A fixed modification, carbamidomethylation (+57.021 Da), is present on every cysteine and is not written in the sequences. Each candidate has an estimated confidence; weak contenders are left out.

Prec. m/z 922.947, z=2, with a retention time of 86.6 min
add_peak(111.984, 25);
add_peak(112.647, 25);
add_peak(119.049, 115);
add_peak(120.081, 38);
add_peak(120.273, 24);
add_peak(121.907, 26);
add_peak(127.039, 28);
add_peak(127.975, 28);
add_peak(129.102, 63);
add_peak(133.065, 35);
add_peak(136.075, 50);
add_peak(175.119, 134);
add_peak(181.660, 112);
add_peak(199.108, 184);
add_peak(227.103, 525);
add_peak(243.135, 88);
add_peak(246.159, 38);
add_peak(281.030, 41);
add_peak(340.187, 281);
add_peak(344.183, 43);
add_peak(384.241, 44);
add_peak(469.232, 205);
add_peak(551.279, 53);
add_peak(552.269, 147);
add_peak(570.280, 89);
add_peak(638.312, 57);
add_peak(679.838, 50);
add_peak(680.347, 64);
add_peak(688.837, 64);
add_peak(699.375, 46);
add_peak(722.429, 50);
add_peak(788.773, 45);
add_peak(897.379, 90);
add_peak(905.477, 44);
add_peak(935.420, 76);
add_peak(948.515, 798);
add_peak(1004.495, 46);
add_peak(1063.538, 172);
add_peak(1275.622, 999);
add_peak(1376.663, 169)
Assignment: PELETPDDPESIYLAR
Probability correct: 99%
Next best: none
Mods: none | Elemental formula: C81H125N19O30 | Monoisotopic mass: 1843.8840 Da | Backbone bonds with an ion: 9 of 15 | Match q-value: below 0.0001 | Order taken from the database: P1-E2, P6-D7, P9-E10, S11-L14
Fragment matches: 136.075 -> imm. Y | 175.119 -> y1 | 199.108 -> a2 | 227.103 -> b2 | 243.135 -> EL internal | 246.159 -> y2 | 340.187 -> b3 | 344.183 -> LET internal | 469.232 -> b4 | 552.269 -> b5-H2O | 570.280 -> b5 | 638.312 -> y11 2+ | 679.838 -> y12-H2O 2+ | 688.837 -> y12 2+ | 722.429 -> y6 | 897.379 -> b8 | 948.515 -> y8 | 1063.538 -> y9 | 1275.622 -> y11 | 1376.663 -> y12

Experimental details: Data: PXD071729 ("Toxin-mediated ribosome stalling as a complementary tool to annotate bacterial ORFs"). Sample species: Mycobacterium tuberculosis H37Rv. enzyme=trypsin. MS/MS acquired on Orbitrap Eclipse.